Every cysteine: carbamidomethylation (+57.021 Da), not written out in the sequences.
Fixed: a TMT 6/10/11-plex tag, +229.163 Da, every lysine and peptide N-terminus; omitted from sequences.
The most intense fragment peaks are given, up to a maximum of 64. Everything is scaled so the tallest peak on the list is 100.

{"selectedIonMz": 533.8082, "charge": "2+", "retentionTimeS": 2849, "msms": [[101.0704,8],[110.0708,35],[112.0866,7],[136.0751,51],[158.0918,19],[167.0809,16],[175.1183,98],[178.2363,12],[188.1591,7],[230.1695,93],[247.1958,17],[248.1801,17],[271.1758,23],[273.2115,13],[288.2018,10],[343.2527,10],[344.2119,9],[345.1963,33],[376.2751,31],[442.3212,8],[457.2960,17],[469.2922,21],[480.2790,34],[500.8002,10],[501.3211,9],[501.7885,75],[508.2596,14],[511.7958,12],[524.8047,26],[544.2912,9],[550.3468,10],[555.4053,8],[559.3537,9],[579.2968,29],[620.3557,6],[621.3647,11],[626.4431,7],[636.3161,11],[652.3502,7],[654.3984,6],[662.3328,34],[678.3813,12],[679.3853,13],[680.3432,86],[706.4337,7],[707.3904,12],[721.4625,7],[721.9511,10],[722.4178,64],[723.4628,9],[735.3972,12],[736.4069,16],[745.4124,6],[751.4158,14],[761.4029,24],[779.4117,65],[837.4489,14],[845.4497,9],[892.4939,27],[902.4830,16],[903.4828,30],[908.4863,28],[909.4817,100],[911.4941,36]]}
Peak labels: 175.1183 y1, 288.2018 y2, 559.3537 y5, 722.4178 y6, 345.1963 b1, 508.2596 b2, 579.2968 b3, 680.3432 b4, 779.4117 b5, 892.4939 b6, 158.0918 y1-NH3, 271.1758 y2-NH3, 662.3328 b4-H2O, 761.4029 b5-H2O, 652.3502 a4, 751.4158 a5, 524.8047 parent-H2O++, 112.0866 imm. R-NH3, 136.0751 imm. Y, 230.1695 tag ion
Peptide: DYATVLR
Estimated confidence: confident
Modifications: only the fixed ones
Calculated mass: 1065.6021 Da
Bonds covered: 6 of 6
From protein: Folate hydrolase 1 (FOLH1, A0ABI7Y0K5)
Position in protein: 600-606
Neutral mass: 1065.602 Da
Residues the ladder does not order: none

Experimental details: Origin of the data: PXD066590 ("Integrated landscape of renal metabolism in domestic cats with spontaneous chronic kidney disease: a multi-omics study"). Species: Felis catus. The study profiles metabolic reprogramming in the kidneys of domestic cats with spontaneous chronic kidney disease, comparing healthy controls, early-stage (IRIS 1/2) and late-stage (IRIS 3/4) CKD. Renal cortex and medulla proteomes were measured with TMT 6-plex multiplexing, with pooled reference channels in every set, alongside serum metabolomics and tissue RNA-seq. Proteolysis was carried out with trypsin. Which instrument? Orbitrap Fusion Lumos.